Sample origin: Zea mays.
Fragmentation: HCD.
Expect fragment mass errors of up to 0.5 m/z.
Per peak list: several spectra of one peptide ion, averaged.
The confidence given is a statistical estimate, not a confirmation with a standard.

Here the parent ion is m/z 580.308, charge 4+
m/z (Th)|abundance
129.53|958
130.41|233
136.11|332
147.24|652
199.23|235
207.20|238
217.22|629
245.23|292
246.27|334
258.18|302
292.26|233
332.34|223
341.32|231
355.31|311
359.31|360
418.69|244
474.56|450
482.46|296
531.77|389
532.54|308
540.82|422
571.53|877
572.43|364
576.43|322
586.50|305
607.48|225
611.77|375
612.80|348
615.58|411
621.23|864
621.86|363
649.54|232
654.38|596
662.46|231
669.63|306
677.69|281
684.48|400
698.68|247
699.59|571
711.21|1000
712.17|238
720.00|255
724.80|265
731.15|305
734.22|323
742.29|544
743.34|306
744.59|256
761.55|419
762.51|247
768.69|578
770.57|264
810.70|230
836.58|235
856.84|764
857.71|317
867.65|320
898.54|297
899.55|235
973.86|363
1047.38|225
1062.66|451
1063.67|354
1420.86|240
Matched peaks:
147.24: y1
246.27: y2
359.31: y3
586.50: y5
699.59: y6
836.58: y7
1062.66: y9
662.46: y11^2+
1420.86: y12
711.21: y12^2+
474.56: y12^3+
856.84: y15^2+
571.53: y15^3+
973.86: y17^2+
649.54: y17^3+
1047.38: y18^2+
698.68: y18^3+
731.15: y19^3+
607.48: b5
761.55: b7
898.54: b8
677.69: b12^2+
742.29: b13^2+
810.70: b14^2+
540.82: b14^3+
621.23: b16^3+
654.38: b17^3+
341.32: y3-H2O
770.57: y13-H2O^2+
355.31: b3-H2O
744.59: b7-NH3
724.80: b19^3+ or y19-H2O^3+
762.51: b7 isotope
1063.67: y9 isotope
Possible sequences:
- KPFSFPGHPC[Carbamidomethyl]TPEHLQVLVK (99%)
Elemental formula: C108H164N28O27S; Theoretical neutral mass: 2317.2041 Da; Explained intensity: 57%; Order not fixed by the main ion series: S4-F5, P6-G7, C10-T11